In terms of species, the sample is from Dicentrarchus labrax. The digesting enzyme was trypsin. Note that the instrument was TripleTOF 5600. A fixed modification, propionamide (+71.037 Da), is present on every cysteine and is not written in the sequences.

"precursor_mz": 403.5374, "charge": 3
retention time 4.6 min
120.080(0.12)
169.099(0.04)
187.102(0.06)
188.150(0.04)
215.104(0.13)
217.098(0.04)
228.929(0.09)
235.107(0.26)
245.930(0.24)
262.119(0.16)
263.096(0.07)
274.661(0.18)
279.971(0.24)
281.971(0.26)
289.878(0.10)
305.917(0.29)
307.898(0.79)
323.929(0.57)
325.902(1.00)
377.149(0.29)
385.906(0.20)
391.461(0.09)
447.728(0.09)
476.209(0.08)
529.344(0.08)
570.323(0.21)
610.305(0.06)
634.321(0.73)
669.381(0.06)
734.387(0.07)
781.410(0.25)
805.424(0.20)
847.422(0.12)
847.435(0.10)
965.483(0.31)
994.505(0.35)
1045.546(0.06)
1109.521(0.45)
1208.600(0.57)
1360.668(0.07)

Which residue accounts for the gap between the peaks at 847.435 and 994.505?
Measured gap 147.070 versus residue mass 147.068: a match to phenylalanine (F).

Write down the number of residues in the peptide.
A total of 10 residues.

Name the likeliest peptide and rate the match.
VDFNVPM[Oxidation]KDK
How sure: 99%

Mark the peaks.
- y5, 634.321
- parent, 1208.600
- y9, 1109.521
- y8, 994.505
- y5-64, 570.323
- b2, 215.104
- imm F, 120.080
- y7, 847.435
- b4, 476.209